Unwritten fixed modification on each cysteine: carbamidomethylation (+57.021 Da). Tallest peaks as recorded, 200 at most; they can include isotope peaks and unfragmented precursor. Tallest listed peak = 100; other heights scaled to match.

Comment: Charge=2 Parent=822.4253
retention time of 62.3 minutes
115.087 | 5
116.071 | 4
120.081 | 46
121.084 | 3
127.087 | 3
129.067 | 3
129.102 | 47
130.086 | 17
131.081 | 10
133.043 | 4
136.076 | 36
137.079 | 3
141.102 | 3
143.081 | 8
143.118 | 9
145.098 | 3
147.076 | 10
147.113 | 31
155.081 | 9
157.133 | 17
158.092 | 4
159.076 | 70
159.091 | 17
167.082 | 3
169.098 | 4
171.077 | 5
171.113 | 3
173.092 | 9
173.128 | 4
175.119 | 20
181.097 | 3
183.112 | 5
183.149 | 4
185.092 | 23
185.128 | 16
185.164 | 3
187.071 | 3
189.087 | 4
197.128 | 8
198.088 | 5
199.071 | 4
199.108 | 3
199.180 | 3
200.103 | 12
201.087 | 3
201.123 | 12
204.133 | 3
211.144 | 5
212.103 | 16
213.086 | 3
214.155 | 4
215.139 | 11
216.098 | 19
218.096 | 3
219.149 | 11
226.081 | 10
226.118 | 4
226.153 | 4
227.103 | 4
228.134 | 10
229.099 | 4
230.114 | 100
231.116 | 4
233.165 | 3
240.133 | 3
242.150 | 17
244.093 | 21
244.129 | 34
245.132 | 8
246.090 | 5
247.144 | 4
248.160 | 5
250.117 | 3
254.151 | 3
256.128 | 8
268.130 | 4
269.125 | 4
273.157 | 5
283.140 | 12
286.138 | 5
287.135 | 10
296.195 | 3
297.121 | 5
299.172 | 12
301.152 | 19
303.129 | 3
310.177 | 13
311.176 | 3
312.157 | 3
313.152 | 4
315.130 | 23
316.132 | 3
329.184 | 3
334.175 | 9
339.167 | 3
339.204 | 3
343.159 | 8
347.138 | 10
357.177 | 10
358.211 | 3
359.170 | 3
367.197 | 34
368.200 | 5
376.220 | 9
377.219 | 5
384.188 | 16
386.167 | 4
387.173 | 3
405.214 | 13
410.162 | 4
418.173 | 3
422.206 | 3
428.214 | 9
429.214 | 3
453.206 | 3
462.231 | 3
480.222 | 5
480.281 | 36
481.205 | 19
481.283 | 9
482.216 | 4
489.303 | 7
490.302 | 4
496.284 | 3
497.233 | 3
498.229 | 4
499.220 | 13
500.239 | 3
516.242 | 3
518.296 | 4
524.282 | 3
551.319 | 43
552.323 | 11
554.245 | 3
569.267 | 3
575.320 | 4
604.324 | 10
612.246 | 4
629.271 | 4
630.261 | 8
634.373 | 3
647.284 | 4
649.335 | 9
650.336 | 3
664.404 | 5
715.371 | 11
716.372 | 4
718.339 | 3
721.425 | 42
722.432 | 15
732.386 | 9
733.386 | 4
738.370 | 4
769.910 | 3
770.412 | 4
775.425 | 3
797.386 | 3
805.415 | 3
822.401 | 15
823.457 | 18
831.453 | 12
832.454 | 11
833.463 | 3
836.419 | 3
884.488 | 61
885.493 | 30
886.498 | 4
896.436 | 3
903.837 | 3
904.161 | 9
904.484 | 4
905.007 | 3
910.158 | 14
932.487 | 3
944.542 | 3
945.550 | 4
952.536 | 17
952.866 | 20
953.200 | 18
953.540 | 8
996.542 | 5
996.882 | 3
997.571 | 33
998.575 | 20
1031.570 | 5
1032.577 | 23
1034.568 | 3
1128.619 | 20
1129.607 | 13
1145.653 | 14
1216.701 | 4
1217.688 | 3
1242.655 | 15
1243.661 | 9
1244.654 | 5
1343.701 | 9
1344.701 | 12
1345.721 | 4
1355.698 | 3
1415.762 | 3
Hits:
1) TGAATNMIYGIALGYK - very high
PTMs: none | Calculated mass: 1642.8389 Da | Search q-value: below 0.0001 | Source protein: H(+)-exporting diphosphatase (PHATR_21183, B5Y460) | Protein positions: 416-431 | Neutral mass: 1642.836 Da | Order not shown by the fragments: T1-G2
Annotation: 230.114 b3, 159.076 b2, 884.488 y8, 129.102 y1-H2O, 551.319 y5, 721.425 y7, 136.076 Y immonium, 480.281 y4, 367.197 y3, 244.129 int AAT, 997.571 y9, 147.113 y1, 885.493 y8 isotope, 1128.619 y10, 998.575 y9 isotope, 301.152 b4, 216.098 int TN, 130.086 y1-NH3, 242.150 int GIA, 212.103 b3-H2O, 384.188 b5-H2O, 1242.655 y11, 722.432 y7 isotope, 499.220 b6-NH3, 405.214 int YGIA, 310.177 y2, 283.140 b4-H2O, 1344.701 y12 isotope, 200.103 int GAA, 552.323 y5 isotope, 287.135 int ATN, 131.081 a2, 347.138 int TNM, 334.175 int IYG, 155.081 int AT-H2O, 143.118 int GI-CO, 173.092 int AT, 1343.701 y12, 1243.661 y11 isotope, 481.283 y4 isotope, 245.132 int MI, 630.261 b7-NH3, 143.081 int AA, 115.087 int AA-CO, 273.157 a4, 1244.654 y11 2nd isotope, 198.088 int TN-H2O, 246.090 int NM, 368.200 y3 isotope, 664.404 y6, 226.118 int AAT-H2O, 498.229 b6-H2O, 231.116 b3 isotope, 269.125 int ATN-H2O, 886.498 y8 2nd isotope, 647.284 b7, 629.271 b7-H2O, 171.113 int GI, 218.096 int NM-CO, 516.242 b6, 137.079 Y immonium isotope, 418.173 int ATNM, 129.067 int GA, 145.098 int AT-CO
Apparently also in the isolation window: AINEALSLVQDIQTK (2+, m/z 821.95): 185.128 b2, 248.160 y2, 299.172 b3, 376.220 y3, 428.214 b4, 489.303 y4, 732.386 y6, 831.453 y7, 944.542 y8, 1031.570 y9

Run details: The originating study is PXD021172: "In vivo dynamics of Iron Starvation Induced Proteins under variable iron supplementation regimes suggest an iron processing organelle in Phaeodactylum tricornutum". In terms of species, the sample is from Phaeodactylum tricornutum. Recorded for this sample: material: cells. Digestion of the proteins employed trypsin. Mass spectrometer used: Q Exactive Plus.